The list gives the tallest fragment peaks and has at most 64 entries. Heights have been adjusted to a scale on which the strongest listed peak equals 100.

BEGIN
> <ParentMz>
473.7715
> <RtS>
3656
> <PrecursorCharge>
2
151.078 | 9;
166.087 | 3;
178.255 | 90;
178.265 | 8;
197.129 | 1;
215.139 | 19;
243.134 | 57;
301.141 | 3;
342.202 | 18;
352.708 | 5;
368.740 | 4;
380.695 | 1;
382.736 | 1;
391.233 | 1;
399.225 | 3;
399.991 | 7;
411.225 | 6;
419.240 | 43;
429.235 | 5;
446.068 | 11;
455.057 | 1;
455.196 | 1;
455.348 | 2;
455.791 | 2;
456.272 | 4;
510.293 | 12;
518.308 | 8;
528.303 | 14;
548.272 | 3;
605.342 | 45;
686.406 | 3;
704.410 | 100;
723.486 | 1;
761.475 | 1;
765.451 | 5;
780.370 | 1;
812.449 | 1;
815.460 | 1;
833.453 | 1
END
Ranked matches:
1) IEVSVPRF - 99%
Modifications: none
Molecular formula: C44H71N11O12
Error: +0.1 ppm
Matched intensity: 68%
Backbone bonds with an ion: 6 of 7
Neutral mass: 945.528 Da
Residues whose order the peaks leave open: P6-R7
Peak assignments: 704.410 y6, 243.134 b2, 605.342 y5, 419.240 y3, 215.139 a2, 342.202 b3, 528.303 b5, 510.293 b5-H2O, 518.308 y4, 411.225 b4-H2O, 352.708 y6++, 429.235 b4, 166.087 y1, 686.406 y6-H2O, 833.453 y7, 391.233 b7++, 197.129 VP internal

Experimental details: Taxon: Homo sapiens. The sample: material: brain tumor tissue; clinical group: medulloblastoma; extract: HLA class I immunoprecipitation (W6/32). No protease was used to prepare these peptides. Which instrument and fragmentation? Orbitrap Fusion Lumos and CID.